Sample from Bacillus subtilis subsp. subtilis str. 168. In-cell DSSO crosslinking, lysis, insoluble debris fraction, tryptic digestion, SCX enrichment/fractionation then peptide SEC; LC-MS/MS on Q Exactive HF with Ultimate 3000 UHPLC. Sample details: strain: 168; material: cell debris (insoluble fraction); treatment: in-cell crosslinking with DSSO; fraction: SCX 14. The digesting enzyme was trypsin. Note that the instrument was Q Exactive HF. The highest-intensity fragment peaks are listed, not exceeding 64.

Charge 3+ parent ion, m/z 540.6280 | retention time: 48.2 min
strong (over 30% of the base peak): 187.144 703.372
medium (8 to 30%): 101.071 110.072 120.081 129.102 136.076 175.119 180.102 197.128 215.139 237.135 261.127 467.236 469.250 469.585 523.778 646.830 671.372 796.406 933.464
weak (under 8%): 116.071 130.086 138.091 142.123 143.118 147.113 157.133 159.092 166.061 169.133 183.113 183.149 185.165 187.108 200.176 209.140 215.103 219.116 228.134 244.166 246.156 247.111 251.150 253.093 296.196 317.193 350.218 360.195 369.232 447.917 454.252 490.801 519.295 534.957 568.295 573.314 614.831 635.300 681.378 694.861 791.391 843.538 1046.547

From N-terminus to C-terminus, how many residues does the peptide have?
It has 14 residues.

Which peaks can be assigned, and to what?
175.12: y(1) +R
246.16: y(2) +A
317.19: y(3) +A
454.25: y(4) +H
568.30: y(5) +N
681.38: y(6) +L
796.41: y(7) +D
933.46: y(8) +H
467.24: y(8) 2+
1046.55: y(9) +I
523.78: y(9) 2+
573.31: y(10) 2+ +V
646.83: y(11) 2+ +M(ox)
703.37: y(12) 2+ +L
469.25: y(12) 3+
215.14: b(2) +TI
219.12: y(4)-NH3 2+
614.83: y(11)-CH4SO 2+
671.37: y(12)-CH4SO 2+
694.86: y(12)-NH3 2+
197.13: b(2)-H2O
187.14: a(2)
519.30: precursor-CH4SO 3+
534.96: precursor-NH3 3+
228.13: int. LN
247.11: int. M(ox)V
251.15: int. IH
253.09: int. HD
261.13: int. LM(ox)
350.22: int. VIH
360.20: int. LM(ox)V
110.07: immonium H
469.59: y(12) 3+ M+1

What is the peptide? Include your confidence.
- TILM(ox)VIHDLNHAAR (0.99)